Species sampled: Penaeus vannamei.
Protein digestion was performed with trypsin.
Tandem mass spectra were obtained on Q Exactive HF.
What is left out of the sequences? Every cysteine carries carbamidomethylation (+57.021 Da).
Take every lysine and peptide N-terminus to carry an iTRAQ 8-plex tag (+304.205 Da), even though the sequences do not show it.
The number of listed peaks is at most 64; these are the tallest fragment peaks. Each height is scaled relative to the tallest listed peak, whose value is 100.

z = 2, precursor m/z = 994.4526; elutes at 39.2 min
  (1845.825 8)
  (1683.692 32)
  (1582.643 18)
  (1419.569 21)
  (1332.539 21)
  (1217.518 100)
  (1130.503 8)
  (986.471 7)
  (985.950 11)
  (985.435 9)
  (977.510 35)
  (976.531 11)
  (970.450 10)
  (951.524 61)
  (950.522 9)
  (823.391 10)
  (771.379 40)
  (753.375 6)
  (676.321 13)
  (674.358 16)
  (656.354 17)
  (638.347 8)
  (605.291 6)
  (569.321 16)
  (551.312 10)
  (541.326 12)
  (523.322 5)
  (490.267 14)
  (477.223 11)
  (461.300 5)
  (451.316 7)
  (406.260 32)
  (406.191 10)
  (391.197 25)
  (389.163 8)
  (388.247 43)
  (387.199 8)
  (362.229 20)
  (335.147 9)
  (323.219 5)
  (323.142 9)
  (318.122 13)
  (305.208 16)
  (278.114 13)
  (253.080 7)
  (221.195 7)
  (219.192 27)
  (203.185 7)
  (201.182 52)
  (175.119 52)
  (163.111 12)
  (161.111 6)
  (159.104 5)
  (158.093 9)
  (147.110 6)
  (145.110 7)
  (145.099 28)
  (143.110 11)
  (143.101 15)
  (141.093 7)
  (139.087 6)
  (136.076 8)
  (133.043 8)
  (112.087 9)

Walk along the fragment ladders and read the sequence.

For precursor m/z 994.4526 and charge 2+: neutral mass 1986.891 Da.

With water plus a proton (19.018) as the starting point, the y ladder from the C-terminus reads:
y1 175.119: +156.101 = R
y2 335.147: +160.028 = C(+57.02)
y3 406.191: +71.044 = A
y4 477.223: +71.032 = A
y5 605.291: +128.068 = Q
y6 676.321: +71.030 = A
y7 823.391: +147.070 = F
y8 970.450: +147.059 = F
y10 1217.518: +247.068 = maybe C(+57.02) + S; order not shown
y11 1332.539: +115.021 = perhaps D
y12 1419.569: +87.030 = S
y13 1582.643: +163.074 = Y
Delta mass, final y ion to intact peptide (MH+): 405.25 = T with the terminal +304.21

Beginning at a proton (1.007), read the b ions from the N-terminus:
b1 406.260: +405.253 = T with the terminal +304.21
b2 569.321: +163.061 = Y
b3 656.354: +87.033 = S
b4 771.379: +115.025 = perhaps D

These steps get as far as TYS<gap 115.025><gap 247.068>FFAQAACR, leaving the gaps open.

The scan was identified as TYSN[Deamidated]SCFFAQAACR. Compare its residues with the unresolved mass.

- N[Deamidated]: calculated 115.027, observed 115.025
- SC[Carbamidomethyl]: calculated 247.063, observed 247.068
Its calculated mass is 1986.887 Da, and the precursor gives 1986.891.

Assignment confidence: near certain
Assigned peaks: imm. R-NH3 (112.087), imm. C(cam) (133.043), imm. Y (136.076), y1-NH3 (158.093), y1 (175.119), y2-NH3 (318.122), y2 (335.147), y3-NH3 (389.163), y3 (406.191), b1 (406.260), y4 (477.223), a2 (541.326), b2-H2O (551.312), b2 (569.321), y5 (605.291), b3-H2O (638.347), b3 (656.354), y6 (676.321), b4-H2O (753.375), b4 (771.379), y7 (823.391), y8 (970.450), parent-H2O(2+) (985.435), parent-NH3(2+) (985.950), y9 (1130.503), y10 (1217.518), y11 (1332.539), y12 (1419.569), y13 (1582.643)